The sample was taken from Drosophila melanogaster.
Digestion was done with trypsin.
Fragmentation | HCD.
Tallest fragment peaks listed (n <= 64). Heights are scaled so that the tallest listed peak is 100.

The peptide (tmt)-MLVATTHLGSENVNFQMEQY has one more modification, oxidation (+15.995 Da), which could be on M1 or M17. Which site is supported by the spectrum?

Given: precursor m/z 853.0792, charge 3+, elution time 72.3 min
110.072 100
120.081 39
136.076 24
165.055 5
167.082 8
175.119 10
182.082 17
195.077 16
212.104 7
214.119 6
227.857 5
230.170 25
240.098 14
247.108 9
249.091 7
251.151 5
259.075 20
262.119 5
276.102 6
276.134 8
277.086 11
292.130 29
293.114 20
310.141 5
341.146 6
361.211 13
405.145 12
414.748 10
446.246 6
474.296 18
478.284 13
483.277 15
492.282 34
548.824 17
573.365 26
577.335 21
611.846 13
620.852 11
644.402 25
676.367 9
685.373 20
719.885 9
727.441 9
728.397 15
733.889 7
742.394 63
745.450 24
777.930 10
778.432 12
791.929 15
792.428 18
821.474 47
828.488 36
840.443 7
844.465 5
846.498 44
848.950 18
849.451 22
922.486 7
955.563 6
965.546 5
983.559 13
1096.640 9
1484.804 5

(tmt)-MLVATTHLGSENVNFQM(ox)EQY, modified at M17. Take b7++ at 492.282, b12++ at 742.394 and b6 at 846.498: this evidence fits M17 and not M1.

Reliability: 0.99
Peak annotations: y1 (182.08); y2 (310.14); b1 (361.21); b2 (474.30); b3 (573.37); b4 (644.40); b5 (745.45); b6 (846.50); b7 (983.56); b7++ (492.28); b8 (1096.64); b8++ (548.82); b9++ (577.34); b10++ (620.85); b11++ (685.37); b12++ (742.39); b13++ (791.93); b14++ (848.95); b15++ (922.49); y2-H2O (292.13); y2-NH3 (293.11); b5-H2O (727.44); b6-H2O (828.49); b7-H2O (965.55); b7-H2O++ (483.28); b10-H2O++ (611.85); b11-H2O++ (676.37); b14-NH3++ (840.44); a7 (955.56); internal NV (214.12); internal M(ox)E-CO (249.09); internal HL (251.15); internal M(ox)E-H2O (259.08); internal NF (262.12); internal QM(ox) (276.10); internal FQ (276.13); internal M(ox)E (277.09); internal QM(ox)E (405.15); H immonium (110.07); F immonium (120.08); Y immonium (136.08); intact tag (230.17); b13++ M+1 (792.43); b14++ M+1 (849.45)